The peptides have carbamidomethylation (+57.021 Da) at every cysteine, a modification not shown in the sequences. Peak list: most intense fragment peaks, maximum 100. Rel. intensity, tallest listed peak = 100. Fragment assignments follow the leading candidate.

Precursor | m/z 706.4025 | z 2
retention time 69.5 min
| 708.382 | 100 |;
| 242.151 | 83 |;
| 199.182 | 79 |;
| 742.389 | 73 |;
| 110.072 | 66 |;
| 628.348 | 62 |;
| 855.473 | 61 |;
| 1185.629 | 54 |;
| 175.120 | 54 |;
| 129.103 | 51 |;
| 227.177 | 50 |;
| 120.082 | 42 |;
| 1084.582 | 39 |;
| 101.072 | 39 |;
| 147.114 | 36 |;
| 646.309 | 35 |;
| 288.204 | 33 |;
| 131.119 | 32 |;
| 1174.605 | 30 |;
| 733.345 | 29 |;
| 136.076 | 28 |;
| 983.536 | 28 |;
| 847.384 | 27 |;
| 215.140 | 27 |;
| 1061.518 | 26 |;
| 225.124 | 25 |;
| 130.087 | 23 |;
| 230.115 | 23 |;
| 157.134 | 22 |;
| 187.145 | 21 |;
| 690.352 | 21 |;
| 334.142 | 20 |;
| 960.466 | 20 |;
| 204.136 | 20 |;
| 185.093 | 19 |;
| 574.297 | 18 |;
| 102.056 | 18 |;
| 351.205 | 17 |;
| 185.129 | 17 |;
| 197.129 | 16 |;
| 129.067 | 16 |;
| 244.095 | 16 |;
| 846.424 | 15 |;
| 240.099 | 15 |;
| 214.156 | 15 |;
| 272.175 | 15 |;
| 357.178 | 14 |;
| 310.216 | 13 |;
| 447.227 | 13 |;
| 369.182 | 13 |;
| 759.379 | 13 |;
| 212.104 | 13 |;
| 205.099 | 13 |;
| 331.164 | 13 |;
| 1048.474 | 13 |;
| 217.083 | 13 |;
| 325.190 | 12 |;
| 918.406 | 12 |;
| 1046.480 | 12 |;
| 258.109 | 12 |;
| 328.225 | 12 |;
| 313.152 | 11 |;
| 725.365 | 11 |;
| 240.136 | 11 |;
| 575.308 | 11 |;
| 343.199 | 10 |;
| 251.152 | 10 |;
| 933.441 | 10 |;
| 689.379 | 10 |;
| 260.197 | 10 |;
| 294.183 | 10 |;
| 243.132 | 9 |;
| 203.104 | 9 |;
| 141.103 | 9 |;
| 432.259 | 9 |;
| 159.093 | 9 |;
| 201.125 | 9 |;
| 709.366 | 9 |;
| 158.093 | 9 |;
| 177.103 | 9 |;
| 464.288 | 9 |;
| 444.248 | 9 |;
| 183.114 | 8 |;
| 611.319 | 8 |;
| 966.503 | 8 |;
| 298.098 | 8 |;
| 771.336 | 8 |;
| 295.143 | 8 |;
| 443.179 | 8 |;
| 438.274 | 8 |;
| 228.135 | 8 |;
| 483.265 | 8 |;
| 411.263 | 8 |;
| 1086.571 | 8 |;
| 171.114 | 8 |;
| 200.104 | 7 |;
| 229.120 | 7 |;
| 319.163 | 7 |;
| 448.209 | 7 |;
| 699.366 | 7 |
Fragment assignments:
175.120 → y1
628.348 → y5
742.389 → y6
855.473 → y7
983.536 → y8
1084.582 → y9
1185.629 → y10
227.177 → b2
328.225 → b3
158.093 → y1-NH3
611.319 → y5-NH3
725.365 → y6-NH3
966.503 → y8-NH3
483.265 → y8-H2O++
310.216 → b3-H2O
411.263 → b4-H2O
199.182 → a2
313.152 → internal-TTQ-H2O
325.190 → internal-INP
331.164 → internal-TTQ
343.199 → internal-TQI
357.178 → internal-NLE
444.248 → internal-LTTQ
101.072 → imm Q
102.056 → imm E
Best hit: ILTTQINPNLER
Confidence: near certain, 99%
Competing matches: n/a
Share of listed intensity explained: 33%
Bond coverage: 7 of 11
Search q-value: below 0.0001
Protein: Conserved oligomeric Golgi complex subunit 5 (CAALFM_C108730WA, A0A1D8PEI0)
Position in protein: 89-100
Species: Candida albicans

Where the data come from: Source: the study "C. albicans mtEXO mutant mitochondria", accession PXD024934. Organism: Candida albicans. The protein sample was treated with trypsin for digestion. Spectra were recorded on LTQ Orbitrap Elite using HCD fragmentation.